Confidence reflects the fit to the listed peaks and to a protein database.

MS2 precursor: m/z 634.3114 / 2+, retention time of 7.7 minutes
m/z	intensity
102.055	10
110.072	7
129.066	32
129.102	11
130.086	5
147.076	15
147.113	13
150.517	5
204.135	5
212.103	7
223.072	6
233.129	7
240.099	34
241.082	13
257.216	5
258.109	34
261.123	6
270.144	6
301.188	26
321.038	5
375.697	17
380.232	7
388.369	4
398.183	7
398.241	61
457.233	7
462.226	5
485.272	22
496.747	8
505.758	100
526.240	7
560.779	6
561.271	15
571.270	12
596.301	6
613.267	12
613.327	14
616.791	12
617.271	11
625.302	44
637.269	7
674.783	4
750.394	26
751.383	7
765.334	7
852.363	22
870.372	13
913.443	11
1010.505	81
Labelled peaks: 147.11: y1 +K, 204.14: y2 +G, 301.19: y3 +P, 398.24: y4 +P, 485.27: y5 +S, 613.33: y6 +Q, 750.39: y7 +H, 375.70: y7^2, 913.44: y8 +Y, 457.23: y8^2, 1010.51: y9 +P, 505.76: y9^2, 258.11: b2 +EQ, 870.37: b7, 129.10: y1-18, 130.09: y1-17, 380.23: y4-18, 596.30: y6-17, 496.75: y9-18^2, 560.78: y10-18^2, 561.27: y10-17^2, 240.10: b2-18, 241.08: b2-17, 637.27: b5-18, 765.33: b6-18, 852.36: b7-18, 102.06: a1, 625.30: precursor-18^2, 233.13: internal-PY-28, 261.12: internal-PY, 398.18: internal-PYH, 526.24: internal-QPYH, 110.07: imm. H
Potential peptides: {"EQPYHQSPPGK": 0.99}
Error: +7.1 ppm
Matched intensity: 82%

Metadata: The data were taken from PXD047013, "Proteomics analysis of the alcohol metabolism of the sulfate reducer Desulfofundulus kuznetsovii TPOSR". The sample was obtained from Desulfofundulus sp. TPOSR. Sample conditions: strain: TPOSR (DSM 110707); genome: GCF_011393055.1; material: cells; treatment: lactate (20 mM) as electron donor; time: mid-exponential phase. Digestion: trypsin. Recorded with HCD fragmentation (instrument: Orbitrap Exploris 480).